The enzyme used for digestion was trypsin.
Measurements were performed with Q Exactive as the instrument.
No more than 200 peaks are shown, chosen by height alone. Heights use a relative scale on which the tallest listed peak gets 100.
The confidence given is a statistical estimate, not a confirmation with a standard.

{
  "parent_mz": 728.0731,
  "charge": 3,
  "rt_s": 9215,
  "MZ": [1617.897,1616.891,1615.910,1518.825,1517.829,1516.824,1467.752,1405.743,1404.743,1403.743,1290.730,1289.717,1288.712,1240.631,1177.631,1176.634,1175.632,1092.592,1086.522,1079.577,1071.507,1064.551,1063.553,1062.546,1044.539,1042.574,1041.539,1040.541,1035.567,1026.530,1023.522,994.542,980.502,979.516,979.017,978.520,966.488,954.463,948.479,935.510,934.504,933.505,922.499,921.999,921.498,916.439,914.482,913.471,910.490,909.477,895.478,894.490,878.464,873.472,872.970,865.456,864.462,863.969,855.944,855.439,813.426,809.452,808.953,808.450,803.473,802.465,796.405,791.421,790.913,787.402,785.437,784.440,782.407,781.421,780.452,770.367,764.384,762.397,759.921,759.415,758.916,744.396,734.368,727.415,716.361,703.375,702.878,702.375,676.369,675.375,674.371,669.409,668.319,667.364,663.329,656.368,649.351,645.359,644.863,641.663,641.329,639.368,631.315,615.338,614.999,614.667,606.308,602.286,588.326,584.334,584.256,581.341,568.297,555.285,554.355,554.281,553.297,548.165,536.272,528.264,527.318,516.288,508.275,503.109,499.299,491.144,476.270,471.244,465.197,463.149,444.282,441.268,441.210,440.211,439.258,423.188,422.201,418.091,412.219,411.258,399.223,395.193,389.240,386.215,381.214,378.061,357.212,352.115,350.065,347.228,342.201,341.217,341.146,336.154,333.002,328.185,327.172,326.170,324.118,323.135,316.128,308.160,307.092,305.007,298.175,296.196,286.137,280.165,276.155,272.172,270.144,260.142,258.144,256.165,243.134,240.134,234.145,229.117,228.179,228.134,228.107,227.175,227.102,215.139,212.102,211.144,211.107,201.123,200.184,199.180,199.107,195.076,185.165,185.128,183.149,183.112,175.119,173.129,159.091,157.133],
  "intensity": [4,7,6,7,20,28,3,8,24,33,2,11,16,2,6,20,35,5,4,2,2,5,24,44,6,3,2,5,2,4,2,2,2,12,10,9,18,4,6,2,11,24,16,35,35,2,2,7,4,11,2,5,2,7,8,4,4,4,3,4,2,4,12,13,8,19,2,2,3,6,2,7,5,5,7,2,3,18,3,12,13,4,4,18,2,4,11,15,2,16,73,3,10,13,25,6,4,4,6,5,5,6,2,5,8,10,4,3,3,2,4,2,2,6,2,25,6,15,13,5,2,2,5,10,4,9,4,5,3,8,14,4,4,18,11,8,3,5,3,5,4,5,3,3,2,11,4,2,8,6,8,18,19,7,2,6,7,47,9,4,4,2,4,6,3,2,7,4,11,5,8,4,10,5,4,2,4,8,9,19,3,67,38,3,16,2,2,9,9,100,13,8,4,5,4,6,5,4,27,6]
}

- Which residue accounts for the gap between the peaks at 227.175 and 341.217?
  The gap comes to 114.042. The residue that fits is asparagine (N), residue mass 114.043.

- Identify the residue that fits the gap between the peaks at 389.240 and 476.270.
  Spacing 87.030 -> serine (S), residue mass 87.032.

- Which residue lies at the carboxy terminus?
  Lysine, i.e. K.

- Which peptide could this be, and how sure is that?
  1. ILNPEVIDLIEMKPTSIEK (confident, 99%)

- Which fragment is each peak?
  276.16 y2+ | 389.24 y3+ | 476.27 y4+ | 674.37 y6+ | 802.47 y7+ | 933.51 y8+ | 1062.55 y9+ | 1175.63 y10+ | 1288.71 y11+ | 644.86 y11++ | 1403.74 y12+ | 702.38 y12++ | 1516.82 y13+ | 758.92 y13++ | 808.45 y14++ | 872.97 y15++ | 921.50 y16++ | 614.67 y16+++ | 978.52 y17++ | 227.18 b2+ | 341.22 b3+ | 894.49 b8+ | 258.14 y2-H2O+ | 1044.54 y9-H2O+ | 863.97 y15-H2O++ | 649.35 b6-NH3+ | 199.18 a2+ | 173.13 internal SI-CO | 183.11 internal SI-H2O | 199.11 internal PT | 201.12 internal SI | 211.11 internal EV-H2O | 212.10 internal NP | 215.14 internal IE-CO | 227.10 internal PE | 228.13 internal LN | 229.12 internal EV | 243.13 internal IE | 260.14 internal MK | 286.14 internal PTS | 308.16 internal PEV-H2O | 323.14 internal NPE-H2O | 326.17 internal PEV | 328.19 internal VID | 341.15 internal NPE | 342.20 internal EVI | 399.22 internal PTSI | 440.21 internal NPEV | 441.27 internal VIDL | 471.24 internal DLIE | 528.26 internal PTSIE | 554.28 internal PEVID | 667.36 internal PEVIDL | 200.18 a2+ 13C | 228.11 internal PE 13C | 228.18 b2+ 13C | 327.17 internal PEV 13C | 441.21 internal NPEV 13C | 555.29 internal PEVID 13C | 615.00 y16+++ 13C | 615.34 y16+++ 13C2 | 645.36 y11++ 13C | 675.38 y6+ 13C | 702.88 y12++ 13C | 703.38 y12++ 13C2 | 759.42 y13++ 13C | 759.92 y13++ 13C2 | 803.47 y7+ 13C | 808.95 y14++ 13C | 809.45 y14++ 13C2 | 873.47 y15++ 13C | 922.00 y16++ 13C | 922.50 y16++ 13C2 | 934.50 y8+ 13C | 935.51 y8+ 13C2 | 979.02 y17++ 13C | 979.52 y17++ 13C2 | 1063.55 y9+ 13C | 1064.55 y9+ 13C2 | 1176.63 y10+ 13C | 1177.63 y10+ 13C2 | 1289.72 y11+ 13C | 1290.73 y11+ 13C2 | 1404.74 y12+ 13C | 1405.74 y12+ 13C2 | 1517.83 y13+ 13C | 1518.83 y13+ 13C2